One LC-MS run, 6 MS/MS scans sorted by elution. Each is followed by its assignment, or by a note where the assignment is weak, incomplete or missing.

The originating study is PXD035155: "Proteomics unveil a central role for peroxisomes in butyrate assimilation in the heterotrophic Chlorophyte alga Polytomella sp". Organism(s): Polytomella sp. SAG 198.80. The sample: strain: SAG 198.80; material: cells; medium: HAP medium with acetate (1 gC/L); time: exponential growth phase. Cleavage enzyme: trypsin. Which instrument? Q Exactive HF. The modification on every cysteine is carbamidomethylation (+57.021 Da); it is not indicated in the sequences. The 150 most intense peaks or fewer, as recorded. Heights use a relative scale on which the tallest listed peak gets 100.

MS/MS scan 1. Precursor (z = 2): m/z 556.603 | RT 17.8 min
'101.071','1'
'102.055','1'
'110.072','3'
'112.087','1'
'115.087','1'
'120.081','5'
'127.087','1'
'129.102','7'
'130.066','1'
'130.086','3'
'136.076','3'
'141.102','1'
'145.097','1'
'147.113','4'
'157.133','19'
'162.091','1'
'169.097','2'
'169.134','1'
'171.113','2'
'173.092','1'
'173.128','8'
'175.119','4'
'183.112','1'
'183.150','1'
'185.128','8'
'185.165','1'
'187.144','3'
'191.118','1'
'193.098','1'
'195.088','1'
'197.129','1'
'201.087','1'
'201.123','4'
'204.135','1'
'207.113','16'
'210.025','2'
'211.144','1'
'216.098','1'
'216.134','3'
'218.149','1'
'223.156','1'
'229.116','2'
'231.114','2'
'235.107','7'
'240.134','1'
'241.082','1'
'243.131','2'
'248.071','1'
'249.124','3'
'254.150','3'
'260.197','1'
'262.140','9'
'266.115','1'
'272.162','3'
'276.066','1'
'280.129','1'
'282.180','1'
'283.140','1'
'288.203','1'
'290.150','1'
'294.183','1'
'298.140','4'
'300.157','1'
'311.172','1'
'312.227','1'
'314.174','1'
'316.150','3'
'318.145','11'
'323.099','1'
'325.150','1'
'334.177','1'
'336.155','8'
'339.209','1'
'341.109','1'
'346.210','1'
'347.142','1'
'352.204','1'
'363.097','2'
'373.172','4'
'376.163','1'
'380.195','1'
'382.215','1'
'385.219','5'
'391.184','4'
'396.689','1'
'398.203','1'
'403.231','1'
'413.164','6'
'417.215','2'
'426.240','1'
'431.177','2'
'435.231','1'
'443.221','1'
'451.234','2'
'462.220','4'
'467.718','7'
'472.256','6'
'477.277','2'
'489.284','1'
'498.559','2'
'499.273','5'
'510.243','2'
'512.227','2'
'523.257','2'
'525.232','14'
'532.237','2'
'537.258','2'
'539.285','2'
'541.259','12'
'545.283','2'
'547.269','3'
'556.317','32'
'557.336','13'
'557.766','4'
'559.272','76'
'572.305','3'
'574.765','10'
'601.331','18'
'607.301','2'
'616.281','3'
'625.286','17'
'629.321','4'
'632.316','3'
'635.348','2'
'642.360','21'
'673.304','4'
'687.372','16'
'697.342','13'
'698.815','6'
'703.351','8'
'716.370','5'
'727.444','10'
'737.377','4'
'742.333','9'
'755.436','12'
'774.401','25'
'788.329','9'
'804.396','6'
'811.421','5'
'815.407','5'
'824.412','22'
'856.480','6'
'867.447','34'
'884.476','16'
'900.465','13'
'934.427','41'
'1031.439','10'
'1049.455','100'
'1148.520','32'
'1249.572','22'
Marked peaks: -
Shortlist: none found

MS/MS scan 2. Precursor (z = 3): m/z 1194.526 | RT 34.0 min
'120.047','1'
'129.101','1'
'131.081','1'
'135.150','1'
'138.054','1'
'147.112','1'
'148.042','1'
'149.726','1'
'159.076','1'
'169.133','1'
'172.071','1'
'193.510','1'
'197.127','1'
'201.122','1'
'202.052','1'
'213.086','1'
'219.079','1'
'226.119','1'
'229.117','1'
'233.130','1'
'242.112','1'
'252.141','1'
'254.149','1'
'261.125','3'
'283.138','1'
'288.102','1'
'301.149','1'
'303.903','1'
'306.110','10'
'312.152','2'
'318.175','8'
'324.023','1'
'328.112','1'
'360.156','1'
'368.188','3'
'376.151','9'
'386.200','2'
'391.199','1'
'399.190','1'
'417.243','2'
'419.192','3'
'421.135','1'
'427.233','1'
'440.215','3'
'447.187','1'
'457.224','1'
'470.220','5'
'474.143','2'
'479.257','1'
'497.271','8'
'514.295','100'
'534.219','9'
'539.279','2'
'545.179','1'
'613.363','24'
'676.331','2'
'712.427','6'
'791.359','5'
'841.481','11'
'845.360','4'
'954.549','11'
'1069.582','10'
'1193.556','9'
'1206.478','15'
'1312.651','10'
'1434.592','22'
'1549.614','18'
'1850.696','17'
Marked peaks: -
Shortlist: unassigned

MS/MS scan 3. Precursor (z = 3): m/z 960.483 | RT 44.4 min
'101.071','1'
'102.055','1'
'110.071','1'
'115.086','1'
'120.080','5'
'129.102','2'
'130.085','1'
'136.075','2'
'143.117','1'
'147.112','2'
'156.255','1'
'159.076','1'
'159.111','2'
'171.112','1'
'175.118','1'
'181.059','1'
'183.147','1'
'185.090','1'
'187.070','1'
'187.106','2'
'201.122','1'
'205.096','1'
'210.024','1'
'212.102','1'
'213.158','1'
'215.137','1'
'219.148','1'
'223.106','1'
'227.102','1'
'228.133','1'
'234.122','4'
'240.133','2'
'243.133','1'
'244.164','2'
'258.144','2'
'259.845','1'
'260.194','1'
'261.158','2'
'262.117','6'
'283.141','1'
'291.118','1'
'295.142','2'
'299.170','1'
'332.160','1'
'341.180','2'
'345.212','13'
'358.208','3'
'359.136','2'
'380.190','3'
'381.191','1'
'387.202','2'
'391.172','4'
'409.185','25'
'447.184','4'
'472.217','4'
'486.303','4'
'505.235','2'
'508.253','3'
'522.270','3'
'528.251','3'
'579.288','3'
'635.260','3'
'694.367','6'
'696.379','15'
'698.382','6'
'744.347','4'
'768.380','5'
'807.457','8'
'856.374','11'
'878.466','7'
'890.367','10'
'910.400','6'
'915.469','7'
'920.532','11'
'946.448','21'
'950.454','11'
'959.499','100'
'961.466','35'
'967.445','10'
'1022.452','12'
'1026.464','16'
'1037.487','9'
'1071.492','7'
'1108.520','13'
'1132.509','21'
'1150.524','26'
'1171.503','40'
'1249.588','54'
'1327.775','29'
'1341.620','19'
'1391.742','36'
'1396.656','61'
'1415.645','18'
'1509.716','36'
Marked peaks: y1 +K = 147.11, y3 +PT = 345.21, y6 +YSV = 694.37, y7 +L = 807.46, y8 +L = 920.53, y12 = 1391.74, y12²⁺ = 696.38, b2 +SV = 187.11, b12 = 1171.50, b14 +IG = 1341.62, y1-H2O = 129.10, y1-NH3 = 130.09, a2 = 159.11, int(GQI) = 299.17, int(PNM(ox)) = 359.14, int(PNM(ox)I) = 472.22, int(PNM(ox)ILL) = 698.38, immonium Q = 101.07, immonium E = 102.06, immonium F = 120.08, immonium Y = 136.08
Shortlist:
- SVEPEKDGSGGQIGFPNM(ox)ILLYSVPTK (0.90)
Protein: Uncharacterized protein (PPAR00522_LOCUS18889, A0A7S0VPD8)
Protein positions: 159-185

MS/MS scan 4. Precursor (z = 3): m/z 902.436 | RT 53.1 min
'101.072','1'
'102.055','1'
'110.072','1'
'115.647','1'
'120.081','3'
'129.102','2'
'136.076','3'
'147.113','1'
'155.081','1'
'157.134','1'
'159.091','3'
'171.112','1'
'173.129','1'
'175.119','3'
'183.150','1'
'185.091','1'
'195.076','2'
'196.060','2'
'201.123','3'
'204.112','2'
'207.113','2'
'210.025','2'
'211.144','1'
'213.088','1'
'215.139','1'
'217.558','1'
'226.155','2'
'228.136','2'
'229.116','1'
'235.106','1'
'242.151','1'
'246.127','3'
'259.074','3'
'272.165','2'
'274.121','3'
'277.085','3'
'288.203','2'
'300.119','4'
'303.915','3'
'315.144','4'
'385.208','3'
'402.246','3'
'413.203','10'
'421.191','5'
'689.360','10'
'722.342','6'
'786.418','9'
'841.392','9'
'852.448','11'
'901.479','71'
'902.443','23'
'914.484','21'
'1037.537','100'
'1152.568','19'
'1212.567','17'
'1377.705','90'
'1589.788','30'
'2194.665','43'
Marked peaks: y1 +R = 175.12, y3 +QV = 402.25, y8 = 1037.54, y9 +D = 1152.57, y11 +PK = 1377.71, y11²⁺ = 689.36, y13 +PD = 1589.79, b2 +EM(ox) = 277.09, b2-CH4SO = 213.09, b2-H2O = 259.07, a1 = 102.06, int(LP-CO) = 183.15, int(PS) = 185.09, int(DL-CO) = 201.12, int(LP) = 211.14, int(PK) = 226.16, int(QV) = 228.14, int(DL) = 229.12, int(PSD) = 300.12, int(WQ) = 315.14, int(PSDL) = 413.20, immonium Q = 101.07, immonium F = 120.08, immonium Y = 136.08, immonium W = 159.09
Shortlist:
- EM(ox)WQPSDLLPDPKDPYFLDQVR (0.90)
Protein: Acyl-[acyl-carrier-protein] desaturase (PPAR00522_LOCUS7100, A0A7S0UXQ4)
Protein positions: 160-181

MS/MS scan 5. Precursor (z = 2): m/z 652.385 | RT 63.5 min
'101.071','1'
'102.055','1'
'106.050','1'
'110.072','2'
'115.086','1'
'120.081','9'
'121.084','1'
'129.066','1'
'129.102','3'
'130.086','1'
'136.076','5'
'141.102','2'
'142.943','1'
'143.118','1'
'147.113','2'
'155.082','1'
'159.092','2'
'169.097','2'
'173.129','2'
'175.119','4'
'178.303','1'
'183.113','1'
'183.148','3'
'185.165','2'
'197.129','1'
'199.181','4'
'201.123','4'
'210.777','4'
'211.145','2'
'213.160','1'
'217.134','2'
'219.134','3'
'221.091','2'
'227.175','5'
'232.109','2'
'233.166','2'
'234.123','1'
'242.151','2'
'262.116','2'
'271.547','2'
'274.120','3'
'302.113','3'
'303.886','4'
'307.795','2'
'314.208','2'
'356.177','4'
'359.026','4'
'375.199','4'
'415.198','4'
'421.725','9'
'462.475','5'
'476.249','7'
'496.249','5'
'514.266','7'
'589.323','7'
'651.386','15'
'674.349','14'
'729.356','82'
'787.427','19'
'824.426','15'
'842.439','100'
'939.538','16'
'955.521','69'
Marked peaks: -
Shortlist: no peptide assigned

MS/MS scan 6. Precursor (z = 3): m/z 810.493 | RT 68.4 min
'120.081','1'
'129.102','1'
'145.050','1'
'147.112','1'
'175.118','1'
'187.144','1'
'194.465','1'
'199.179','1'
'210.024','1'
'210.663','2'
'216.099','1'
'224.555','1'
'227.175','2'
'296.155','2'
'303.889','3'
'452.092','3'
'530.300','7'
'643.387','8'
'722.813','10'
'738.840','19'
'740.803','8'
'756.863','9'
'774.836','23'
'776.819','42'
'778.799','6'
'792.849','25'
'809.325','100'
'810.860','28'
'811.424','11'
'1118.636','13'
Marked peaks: y1 +R = 175.12, y6 = 530.30, y7 +I = 643.39, y11 = 1118.64, b2 +LL = 227.18, a2 = 199.18, immonium F = 120.08
Shortlist:
- LLFPLLFLLQISQFLIGAGVAR (0.60)